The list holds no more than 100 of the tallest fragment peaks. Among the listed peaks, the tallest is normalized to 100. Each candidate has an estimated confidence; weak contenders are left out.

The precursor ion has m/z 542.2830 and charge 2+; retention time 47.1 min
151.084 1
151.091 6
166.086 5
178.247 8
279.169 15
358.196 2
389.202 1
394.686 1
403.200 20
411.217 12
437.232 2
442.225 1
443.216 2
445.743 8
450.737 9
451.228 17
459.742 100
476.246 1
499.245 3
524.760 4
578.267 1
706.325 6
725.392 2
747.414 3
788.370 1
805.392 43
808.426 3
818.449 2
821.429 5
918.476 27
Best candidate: RYSGNQVLF, probability 99%
Theoretical neutral mass: 1082.5509 Da | Explained intensity: 79% | Organism: Homo sapiens | Order not fixed by the main ion series: R1-N5
Identified fragments:
y1: 166.086
y2: 279.169
b7-17^2: 394.686
b7^2: 403.200
b8-18^2: 450.737
b8-17^2: 451.228
b8^2: 459.742
b5: 578.267
b6: 706.325
b7-17: 788.370
b7: 805.392
b8: 918.476

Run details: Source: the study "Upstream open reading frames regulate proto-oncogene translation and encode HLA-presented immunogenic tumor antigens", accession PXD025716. Species: Homo sapiens. Experimental condition: material: CD34-enriched hematopoietic progenitor cells from mobilized blood; clinical group: benign (no hematological malignancy); extract: HLA class I peptides (W6/32 immunoaffinity); method: nano-LC-MS/MS, Orbitrap Fusion Lumos, CID, positive. The samples were not digested with a protease. Peptide fragmentation: CID.